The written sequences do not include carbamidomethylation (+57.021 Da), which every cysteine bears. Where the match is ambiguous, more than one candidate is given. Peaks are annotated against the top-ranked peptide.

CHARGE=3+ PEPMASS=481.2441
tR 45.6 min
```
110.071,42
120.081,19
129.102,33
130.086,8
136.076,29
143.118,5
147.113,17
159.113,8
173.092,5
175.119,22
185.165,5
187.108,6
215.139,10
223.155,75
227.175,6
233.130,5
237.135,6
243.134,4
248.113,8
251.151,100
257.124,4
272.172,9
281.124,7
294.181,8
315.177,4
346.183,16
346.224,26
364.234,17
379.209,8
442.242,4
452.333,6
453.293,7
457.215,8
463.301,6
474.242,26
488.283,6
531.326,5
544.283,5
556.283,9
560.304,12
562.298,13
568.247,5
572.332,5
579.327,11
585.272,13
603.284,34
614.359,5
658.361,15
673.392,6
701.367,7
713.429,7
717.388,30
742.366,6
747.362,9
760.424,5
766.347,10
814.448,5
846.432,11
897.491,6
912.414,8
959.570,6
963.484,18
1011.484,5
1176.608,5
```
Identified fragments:
  175.119 y1 +R
  346.183 y3 +GN
  474.242 y4 +Q
  603.284 y5 +E
  766.347 y6 +Y
  379.209 b3 +QLH
  579.327 b5 +IS
  457.215 y4-NH3
  585.272 y5-H2O
  562.298 b5-NH3
  658.361 b6-H2O
  364.234 LHI internal
  110.071 imm H
  136.076 imm Y
Match: QLHISPYEQGNR
Estimated confidence: very high
Chemical formula: C62H96N20O20
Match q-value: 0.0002
Precursor neutral mass: 1440.710 Da
Peptide ends: one end was not made by the enzyme

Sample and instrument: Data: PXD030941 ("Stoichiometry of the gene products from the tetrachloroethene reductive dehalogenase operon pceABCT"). The protease here was trypsin. Measurements were performed with Orbitrap Exploris 480 as the instrument.